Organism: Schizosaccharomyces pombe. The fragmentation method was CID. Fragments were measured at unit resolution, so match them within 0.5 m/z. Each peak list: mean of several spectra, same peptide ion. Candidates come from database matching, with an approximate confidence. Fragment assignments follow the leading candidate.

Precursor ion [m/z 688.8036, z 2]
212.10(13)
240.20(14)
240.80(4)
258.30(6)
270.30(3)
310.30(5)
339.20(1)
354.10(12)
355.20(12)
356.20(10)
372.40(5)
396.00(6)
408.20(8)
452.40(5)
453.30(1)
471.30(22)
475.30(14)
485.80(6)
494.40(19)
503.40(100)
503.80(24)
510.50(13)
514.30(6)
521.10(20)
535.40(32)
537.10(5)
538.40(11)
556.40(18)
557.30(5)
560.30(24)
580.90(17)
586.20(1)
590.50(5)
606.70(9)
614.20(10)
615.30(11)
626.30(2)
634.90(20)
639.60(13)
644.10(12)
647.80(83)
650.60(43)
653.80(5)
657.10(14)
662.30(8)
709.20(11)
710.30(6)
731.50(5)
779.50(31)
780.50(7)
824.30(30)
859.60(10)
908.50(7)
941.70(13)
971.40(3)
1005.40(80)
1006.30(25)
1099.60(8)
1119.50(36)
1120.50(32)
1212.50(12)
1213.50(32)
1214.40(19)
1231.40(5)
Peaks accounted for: b2-H2O (240.20), b2 (258.30), b3-H2O (354.10), b3-NH3 (355.20), b3 (372.40), b4-NH3 (452.40), b4-NH3 isotope (453.30), y8++ (503.40), y4 (535.40), y9++ (560.30), y5 (650.60), y6 (779.50), y6 isotope (780.50), b7-H2O (824.30), y7 (908.50), b8-H2O (971.40), y8 (1005.40), y8 isotope (1006.30), b9-H2O (1099.60), y9 (1119.50), y9 isotope (1120.50), b10-H2O (1212.50), b10-NH3 (1213.50), b10-NH3 isotope (1214.40)
Candidate: QENPEEDM(ox)QIK, probability 99%
Chemical formula: C55H89N15O24S; Theoretical neutral mass: 1375.5926 Da; Explained intensity: 55%; Cleavages seen: 6 of 10; Protein: Cell fusion protein cfr1 (cfr1, Q92357); Position in protein: 375-385; Protein's organism: Schizosaccharomyces pombe; Residues the ladder does not order: Q1-E2, M8-K11